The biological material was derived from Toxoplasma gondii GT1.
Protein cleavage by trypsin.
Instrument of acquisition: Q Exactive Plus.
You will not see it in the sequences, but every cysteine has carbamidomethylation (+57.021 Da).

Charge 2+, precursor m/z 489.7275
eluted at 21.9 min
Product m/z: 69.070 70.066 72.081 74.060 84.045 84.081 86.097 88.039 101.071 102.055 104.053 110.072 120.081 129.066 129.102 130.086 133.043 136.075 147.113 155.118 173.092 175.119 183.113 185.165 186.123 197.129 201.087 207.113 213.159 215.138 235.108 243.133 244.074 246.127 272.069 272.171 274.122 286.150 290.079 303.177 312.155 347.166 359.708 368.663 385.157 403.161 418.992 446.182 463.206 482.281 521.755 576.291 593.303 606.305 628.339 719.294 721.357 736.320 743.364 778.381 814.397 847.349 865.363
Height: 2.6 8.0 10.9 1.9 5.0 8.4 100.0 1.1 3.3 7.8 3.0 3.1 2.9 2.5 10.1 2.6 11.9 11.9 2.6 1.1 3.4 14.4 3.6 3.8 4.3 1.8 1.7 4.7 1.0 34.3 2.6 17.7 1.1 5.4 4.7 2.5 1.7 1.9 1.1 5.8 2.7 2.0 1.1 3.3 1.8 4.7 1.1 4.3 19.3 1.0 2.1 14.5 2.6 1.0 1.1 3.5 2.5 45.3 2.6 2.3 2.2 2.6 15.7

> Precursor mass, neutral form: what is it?
977.440 Da, calculated as (m/z − 1.00728) × 2.

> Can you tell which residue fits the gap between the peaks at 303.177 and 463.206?
With a residue mass of 160.031, cysteine (C) with carbamidomethylation matches the gap of 160.029.

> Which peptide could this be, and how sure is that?
IECLCQR (99%)

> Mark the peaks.
imm. E-H2O = 84.045, imm. L/I = 86.097, imm. Q = 101.071, imm. E = 102.055, imm. C(cam) = 133.043, y1 = 175.119, a2 = 215.138, b2 = 243.133, CL-CO internal = 246.127, EC-H2O internal = 272.069, CL internal = 274.122, y2-NH3 = 286.150, EC internal = 290.079, y2 = 303.177, y5^2 = 368.663, b3-H2O = 385.157, b3 = 403.161, y3-NH3 = 446.182, y3 = 463.206, y4 = 576.291, y5-NH3 = 719.294, y5 = 736.320, y6-H2O = 847.349, y6 = 865.363

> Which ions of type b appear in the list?
b2 and b3.

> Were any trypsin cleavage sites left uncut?
Missed cleavages: none.